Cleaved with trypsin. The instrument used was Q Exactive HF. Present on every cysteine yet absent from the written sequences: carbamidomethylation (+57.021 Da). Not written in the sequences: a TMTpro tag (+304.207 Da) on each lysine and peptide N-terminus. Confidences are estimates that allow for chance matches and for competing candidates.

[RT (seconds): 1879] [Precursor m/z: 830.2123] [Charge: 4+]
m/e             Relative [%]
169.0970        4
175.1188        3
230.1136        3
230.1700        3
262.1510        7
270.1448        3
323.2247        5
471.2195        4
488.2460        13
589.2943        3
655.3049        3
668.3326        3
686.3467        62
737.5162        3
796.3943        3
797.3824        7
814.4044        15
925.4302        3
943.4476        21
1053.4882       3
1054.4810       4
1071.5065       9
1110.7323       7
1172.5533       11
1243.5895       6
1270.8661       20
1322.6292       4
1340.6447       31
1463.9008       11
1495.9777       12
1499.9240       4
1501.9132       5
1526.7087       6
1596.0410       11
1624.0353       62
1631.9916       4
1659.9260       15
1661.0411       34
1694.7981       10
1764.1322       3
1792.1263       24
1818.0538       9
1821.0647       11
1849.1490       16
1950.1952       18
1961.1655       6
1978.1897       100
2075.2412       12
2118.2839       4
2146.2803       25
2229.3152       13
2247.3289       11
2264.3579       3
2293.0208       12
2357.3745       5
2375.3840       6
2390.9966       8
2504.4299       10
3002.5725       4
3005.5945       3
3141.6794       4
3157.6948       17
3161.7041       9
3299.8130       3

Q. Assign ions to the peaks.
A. [(169.0970, "int. PA"), (175.1188, "y1"), (230.1136, "int. TQ"), (262.1510, "y2"), (270.1448, "int. PAT"), (471.2195, "y4-NH3"), (488.2460, "y4"), (589.2943, "y5"), (655.3049, "int. PATQEQ"), (668.3326, "y6-H2O"), (686.3467, "y6"), (737.5162, "b1"), (796.3943, "y7-H2O"), (797.3824, "y7-NH3"), (814.4044, "y7"), (925.4302, "y8-H2O"), (943.4476, "y8"), (1053.4882, "y9-H2O"), (1054.4810, "y9-NH3"), (1071.5065, "y9"), (1172.5533, "y10"), (1243.5895, "y11"), (1270.8661, "b3"), (1322.6292, "y12-H2O"), (1340.6447, "y12"), (1495.9777, "b5"), (1526.7087, "y14"), (1596.0410, "a6"), (1624.0353, "b6"), (1694.7981, "y16"), (1764.1322, "a8"), (1792.1263, "b8"), (1849.1490, "b9"), (1950.1952, "a10"), (1961.1655, "b10-NH3"), (1978.1897, "b10"), (2075.2412, "b11"), (2118.2839, "a12"), (2146.2803, "b12"), (2229.3152, "b13-H2O"), (2247.3289, "b13"), (2357.3745, "b14-H2O"), (2375.3840, "b14"), (2504.4299, "b15")]

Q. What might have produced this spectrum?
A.
1) KTKPQQPAGEPATQEQPTPESR, probability 0.99

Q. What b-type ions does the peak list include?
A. b1, b3, b5, b6, b8, b9, b10, b11, b12, b13, b14 and b15.

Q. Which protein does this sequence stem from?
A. Rabphilin-3A (Rph3a, P47709), residues 171 to 192.

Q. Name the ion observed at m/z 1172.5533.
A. Assignment for m/z 1172.5533: y10, i.e. the last 10 residues (TQEQPTPESR), charge 1+.